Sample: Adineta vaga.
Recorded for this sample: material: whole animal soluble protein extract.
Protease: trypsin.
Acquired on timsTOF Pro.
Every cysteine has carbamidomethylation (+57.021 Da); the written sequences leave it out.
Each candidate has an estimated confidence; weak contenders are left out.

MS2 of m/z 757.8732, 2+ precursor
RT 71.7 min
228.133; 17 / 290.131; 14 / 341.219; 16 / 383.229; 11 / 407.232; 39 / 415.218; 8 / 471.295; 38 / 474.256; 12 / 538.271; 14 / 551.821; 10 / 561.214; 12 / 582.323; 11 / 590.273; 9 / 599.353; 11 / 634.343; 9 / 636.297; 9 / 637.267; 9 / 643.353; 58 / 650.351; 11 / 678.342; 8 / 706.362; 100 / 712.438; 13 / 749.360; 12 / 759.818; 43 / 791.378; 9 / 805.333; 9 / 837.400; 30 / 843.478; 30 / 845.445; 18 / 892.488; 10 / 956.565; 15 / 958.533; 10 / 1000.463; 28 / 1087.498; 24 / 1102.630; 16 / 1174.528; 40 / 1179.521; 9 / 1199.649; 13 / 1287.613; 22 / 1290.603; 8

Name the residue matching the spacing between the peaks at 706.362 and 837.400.
The match is methionine (M): gap 131.038, residue mass 131.040.

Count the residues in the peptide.
The peptide is 13 residues long.

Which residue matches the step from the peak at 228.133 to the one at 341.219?
gap=113.086; residue=leucine or isoleucine (L/I); residue mass=113.084

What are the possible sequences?
1) INLSSYMPAMPYK: 99%

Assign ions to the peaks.
b2 = 228.13; b3 = 341.22; y3 = 407.23; y4 = 538.27; a6 = 650.35; b6 = 678.34; y6 = 706.36; prec-NH3^2 = 749.36; b7-H2O = 791.38; y7 = 837.40; y8 = 1000.46; y9 = 1087.50; y10 = 1174.53; y11 = 1287.61

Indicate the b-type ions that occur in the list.
b2, b3 and b6.

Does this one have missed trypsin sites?
Missed sites: 0.

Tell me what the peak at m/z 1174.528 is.
Peak m/z 1174.528 -> y10: the last 10 residues (SSYMPAMPYK), charge 1+.